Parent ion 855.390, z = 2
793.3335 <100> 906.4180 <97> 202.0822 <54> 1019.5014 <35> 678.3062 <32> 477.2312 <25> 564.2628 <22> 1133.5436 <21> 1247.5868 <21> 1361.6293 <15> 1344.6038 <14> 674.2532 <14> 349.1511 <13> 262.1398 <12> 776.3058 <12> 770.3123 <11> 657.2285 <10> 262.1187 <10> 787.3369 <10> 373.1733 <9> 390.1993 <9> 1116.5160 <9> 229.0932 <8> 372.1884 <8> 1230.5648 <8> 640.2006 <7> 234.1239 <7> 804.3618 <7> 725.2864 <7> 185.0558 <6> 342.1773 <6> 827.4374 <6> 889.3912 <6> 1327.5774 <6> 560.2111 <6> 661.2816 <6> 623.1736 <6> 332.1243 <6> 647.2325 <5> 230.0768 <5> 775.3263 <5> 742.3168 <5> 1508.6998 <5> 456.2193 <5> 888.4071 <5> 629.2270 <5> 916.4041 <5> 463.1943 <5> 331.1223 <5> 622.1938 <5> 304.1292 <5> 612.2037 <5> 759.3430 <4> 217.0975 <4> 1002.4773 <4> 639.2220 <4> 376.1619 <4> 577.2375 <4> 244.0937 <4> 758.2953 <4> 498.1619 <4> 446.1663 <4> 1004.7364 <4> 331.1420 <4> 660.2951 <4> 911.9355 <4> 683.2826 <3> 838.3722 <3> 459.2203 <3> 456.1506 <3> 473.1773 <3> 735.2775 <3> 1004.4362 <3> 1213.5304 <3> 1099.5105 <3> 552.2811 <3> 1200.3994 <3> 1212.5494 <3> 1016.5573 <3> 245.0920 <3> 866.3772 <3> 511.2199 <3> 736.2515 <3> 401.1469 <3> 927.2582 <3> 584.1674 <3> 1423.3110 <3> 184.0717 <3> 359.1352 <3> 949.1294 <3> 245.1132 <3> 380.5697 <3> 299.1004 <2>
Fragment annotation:
* 262.14 = y2
* 390.20 = y3
* 477.23 = y4
* 564.26 = y5
* 678.31 = y6
* 793.33 = y7
* 906.42 = y8
* 1019.50 = y9
* 1133.54 = y10
* 1247.59 = y11
* 1361.63 = y12
* 1508.70 = y13
* 202.08 = b2
* 349.15 = b3
* 463.19 = b4
* 577.24 = b5
* 804.36 = b7
* 245.11 = y2-NH3
* 372.19 = y3-H2O
* 373.17 = y3-NH3
* 459.22 = y4-H2O
* 660.30 = y6-H2O
* 661.28 = y6-NH3
* 775.33 = y7-H2O
* 776.31 = y7-NH3
* 888.41 = y8-H2O
* 889.39 = y8-NH3
* 1002.48 = y9-NH3
* 1116.52 = y10-NH3
* 1230.56 = y11-NH3
* 1344.60 = y12-NH3
* 184.07 = b2-H2O
* 185.06 = b2-NH3
* 331.14 = b3-H2O
* 332.12 = b3-NH3
* 446.17 = b4-NH3
* 560.21 = b5-NH3
* 674.25 = b6-NH3
* 787.34 = b7-NH3
* 229.09 = int(NN)
* 230.08 = int(DN)
* 234.12 = int(NF-CO)
* 244.09 = int(QD)
* 262.12 = int(NF)
* 331.12 = int(SQD)
* 342.18 = int(NNL)
* 376.16 = int(NFN)
* 456.22 = int(NNNL)
Likeliest peptide: SNFNNNLIDNSSQDK
ID confidence: high
Modified residues: none
Elemental formula: C69H108N22O29
Protein: Actin cytoskeleton-regulatory complex protein PAN1 (PAN1, P32521)
Protein positions: 581-595
Residues the ladder does not order: S1-N2, D14-K15

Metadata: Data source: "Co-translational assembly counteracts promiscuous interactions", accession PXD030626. The specimen is from Saccharomyces cerevisiae. Conditions of this sample: material: affinity pull-down eluate. The peptides result from digestion with trypsin. Analysis was carried out on Orbitrap Fusion Lumos. Fragment m/z values are singly charged equivalents where a charge could be assigned, and as recorded otherwise.